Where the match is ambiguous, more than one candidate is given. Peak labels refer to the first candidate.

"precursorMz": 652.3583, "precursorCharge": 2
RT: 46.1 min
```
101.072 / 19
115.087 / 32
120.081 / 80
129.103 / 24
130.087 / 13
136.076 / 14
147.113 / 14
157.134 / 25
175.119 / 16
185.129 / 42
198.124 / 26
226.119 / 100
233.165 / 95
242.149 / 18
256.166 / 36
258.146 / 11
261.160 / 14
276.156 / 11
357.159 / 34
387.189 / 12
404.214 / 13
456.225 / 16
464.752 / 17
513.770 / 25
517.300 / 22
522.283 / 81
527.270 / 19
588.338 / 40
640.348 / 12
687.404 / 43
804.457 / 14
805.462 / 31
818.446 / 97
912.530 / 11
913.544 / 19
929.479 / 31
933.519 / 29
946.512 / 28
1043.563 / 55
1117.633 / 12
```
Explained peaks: 147.113 -> y1+ | 276.156 -> y2+ | 404.214 -> y3+ | 517.300 -> y4+ | 588.338 -> y5+ | 687.404 -> y6+ | 818.446 -> y7+ | 946.512 -> y8+ | 1043.563 -> y9+ | 522.283 -> y9++ | 261.160 -> b2+ | 129.103 -> y1-H2O+ | 130.087 -> y1-NH3+ | 258.146 -> y2-H2O+ | 387.189 -> y3-NH3+ | 929.479 -> y8-NH3+ | 464.752 -> y8-H2O++ | 513.770 -> y9-NH3++ | 233.165 -> a2+ | 157.134 -> internal AL-CO | 185.129 -> internal AL | 198.124 -> internal PQ-CO | 226.119 -> internal PQ | 242.149 -> internal LQ | 357.159 -> internal PQM | 527.270 -> internal PQMVA | 640.348 -> internal PQMVAL | 101.072 -> imm. Q | 120.081 -> imm. F
Interpretation: FIPQMVALQEK (confidence 99%)
Modified residues: none
Molecular formula: C60H98N14O16S
Calculated mass: 1302.7006 Da
Error: +1.1 ppm
Matched intensity: 82%
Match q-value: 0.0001
Protein's organism: Gibberella zeae
Measured neutral mass: 1302.702 Da
Stretches of unproven order: F1-I2

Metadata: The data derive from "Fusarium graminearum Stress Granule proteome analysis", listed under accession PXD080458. Origin (species): Fusarium graminearum. Sample details: extract: stress granule-enriched fraction. The protease used was trypsin. Data were collected on Q Exactive.